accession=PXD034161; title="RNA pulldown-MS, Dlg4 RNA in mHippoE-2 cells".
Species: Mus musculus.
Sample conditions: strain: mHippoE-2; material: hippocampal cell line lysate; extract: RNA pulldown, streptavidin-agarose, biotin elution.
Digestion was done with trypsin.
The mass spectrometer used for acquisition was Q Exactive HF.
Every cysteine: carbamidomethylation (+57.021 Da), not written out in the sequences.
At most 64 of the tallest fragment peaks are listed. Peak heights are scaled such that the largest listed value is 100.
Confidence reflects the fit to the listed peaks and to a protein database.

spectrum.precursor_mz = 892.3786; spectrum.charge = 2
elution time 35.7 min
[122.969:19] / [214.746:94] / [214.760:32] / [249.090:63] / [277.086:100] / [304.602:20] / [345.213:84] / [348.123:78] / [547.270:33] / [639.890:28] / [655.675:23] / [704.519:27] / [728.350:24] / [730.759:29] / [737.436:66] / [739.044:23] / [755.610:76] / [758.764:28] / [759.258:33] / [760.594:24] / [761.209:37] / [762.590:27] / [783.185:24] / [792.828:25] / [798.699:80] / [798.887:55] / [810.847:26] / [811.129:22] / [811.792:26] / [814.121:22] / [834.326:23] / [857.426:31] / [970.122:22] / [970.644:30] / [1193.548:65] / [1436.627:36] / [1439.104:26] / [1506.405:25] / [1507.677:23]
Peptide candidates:
#1 M[Oxidation]EANETSDETISDPTK (prob. 90%)
Formula: C70H114N18O34S | Theoretical neutral mass: 1782.7466 Da | Error: -2.2 ppm | Share of listed intensity explained: 31% | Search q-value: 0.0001 | Species: Mus musculus | Neutral mass: 1782.743 Da
Labelled peaks:
[122.969:19] n/a / [214.746:94] n/a / [214.760:32] n/a / [249.090:63] a2 / [277.086:100] b2 / [304.602:20] n/a / [345.213:84] y3 / [348.123:78] b3 / [547.270:33] y5 / [639.890:28] n/a / [655.675:23] n/a / [704.519:27] n/a / [728.350:24] n/a / [730.759:29] n/a / [737.436:66] n/a / [739.044:23] n/a / [755.610:76] n/a / [758.764:28] n/a / [759.258:33] n/a / [760.594:24] n/a / [761.209:37] n/a / [762.590:27] n/a / [783.185:24] n/a / [792.828:25] n/a / [798.699:80] n/a / [798.887:55] n/a / [810.847:26] n/a / [811.129:22] n/a / [811.792:26] n/a / [814.121:22] n/a / [834.326:23] n/a / [857.426:31] n/a / [970.122:22] n/a / [970.644:30] n/a / [1193.548:65] y11 / [1436.627:36] y13 / [1439.104:26] n/a / [1506.405:25] n/a / [1507.677:23] y14